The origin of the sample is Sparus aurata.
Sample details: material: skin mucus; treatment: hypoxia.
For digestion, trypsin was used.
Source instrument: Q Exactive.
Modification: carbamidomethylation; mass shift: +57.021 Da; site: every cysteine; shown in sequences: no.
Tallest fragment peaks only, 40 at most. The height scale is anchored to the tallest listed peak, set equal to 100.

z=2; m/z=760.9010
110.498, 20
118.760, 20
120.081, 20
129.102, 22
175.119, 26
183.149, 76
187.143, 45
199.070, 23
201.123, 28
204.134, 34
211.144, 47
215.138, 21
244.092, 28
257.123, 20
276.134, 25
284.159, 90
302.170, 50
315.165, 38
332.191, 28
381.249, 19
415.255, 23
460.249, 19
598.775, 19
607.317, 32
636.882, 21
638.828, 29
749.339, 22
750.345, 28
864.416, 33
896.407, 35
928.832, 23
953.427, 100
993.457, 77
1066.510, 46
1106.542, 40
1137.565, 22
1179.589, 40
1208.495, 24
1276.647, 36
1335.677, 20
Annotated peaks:
immonium F 120.081
y1-H2O 129.102
b2 201.123
y2 204.134
b3-H2O 284.159
b3 302.170
y3-NH3 315.165
y3 332.191
b4 415.255
y4 460.249
y5 607.317
y7 864.416
y8 993.457
y9 1106.542
First choice: ISTLLEEQFQQGK [99%]
Molecular formula: C67H109N17O23
Theoretical neutral mass: 1519.7882 Da
Backbone bonds with an ion: 9 of 12
Protein match: 40S ribosomal protein S8 (RPS8, A0A671WHK1)
Position in protein: 188-200
Neutral mass: 1519.787 Da